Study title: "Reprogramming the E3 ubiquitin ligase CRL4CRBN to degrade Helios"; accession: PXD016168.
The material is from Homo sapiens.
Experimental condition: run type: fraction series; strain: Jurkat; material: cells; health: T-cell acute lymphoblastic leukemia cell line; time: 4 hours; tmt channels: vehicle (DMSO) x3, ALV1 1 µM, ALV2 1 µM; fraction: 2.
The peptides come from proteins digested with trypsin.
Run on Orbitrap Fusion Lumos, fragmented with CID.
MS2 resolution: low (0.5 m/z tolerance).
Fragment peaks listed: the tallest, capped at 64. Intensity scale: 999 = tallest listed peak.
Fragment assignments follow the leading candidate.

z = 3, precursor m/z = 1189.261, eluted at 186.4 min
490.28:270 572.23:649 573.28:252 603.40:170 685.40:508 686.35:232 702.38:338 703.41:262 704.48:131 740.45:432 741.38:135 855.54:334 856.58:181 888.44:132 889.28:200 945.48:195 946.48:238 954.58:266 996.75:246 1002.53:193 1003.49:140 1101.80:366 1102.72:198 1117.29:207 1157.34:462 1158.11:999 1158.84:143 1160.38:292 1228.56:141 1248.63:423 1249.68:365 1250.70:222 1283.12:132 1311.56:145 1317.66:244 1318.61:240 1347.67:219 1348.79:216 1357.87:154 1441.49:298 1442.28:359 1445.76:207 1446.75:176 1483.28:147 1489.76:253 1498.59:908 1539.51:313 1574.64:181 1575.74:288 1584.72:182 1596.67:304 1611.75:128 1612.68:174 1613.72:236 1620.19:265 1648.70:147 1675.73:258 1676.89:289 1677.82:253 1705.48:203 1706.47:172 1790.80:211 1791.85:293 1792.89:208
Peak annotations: y2+ = 490.28 | y3+ = 603.40 | y4+ = 740.45 | y5+ = 855.54 | y6+ = 954.58 | y7+ = 1101.80 | y8+ = 1248.63 | y9+ = 1347.67 | y13++ = 888.44 | y14++ = 946.48 | y15++ = 996.75 | y19++ = 1283.12 | y20++ = 1311.56 | y22++ = 1441.49 | b4+ = 572.23 | b5+ = 685.40 | b7+ = 945.48 | b8+ = 1002.53 | b10+ = 1317.66 | b11+ = 1445.76 | b13+ = 1675.73 | b14+ = 1790.80 | b12+ or y25-H2O++ = 1574.64 | b4+ isotope = 573.28 | b5+ isotope = 686.35 | y4+ isotope = 741.38 | y5+ isotope = 856.58 | b8+ isotope = 1003.49 | y7+ isotope = 1102.72 | y8+ isotope = 1249.68 | b10+ isotope = 1318.61 | y9+ isotope = 1348.79 | b11+ isotope = 1446.75 | b13+ isotope = 1676.89
Top hit: [TMT6plex]-VAGDLPYGWEQETDENGQVFFVDHINK[TMT6plex]
Reliability: 99%
Modifications: a TMT 6/10/11-plex tag on the N-terminus and a TMT 6/10/11-plex tag on K27
Formula: C156[13C]8H239N37[15N]2O50
Monoisotopic mass: 3564.7567 Da
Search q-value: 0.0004
Protein: WW domain-containing oxidoreductase (WWOX, Q9NZC7)
Position in protein: 55-81
Observed mass: 3564.761 Da
Residues whose order the peaks leave open: V1-D4, P6-Y7, W9-E10, E15-Q18, N26-K27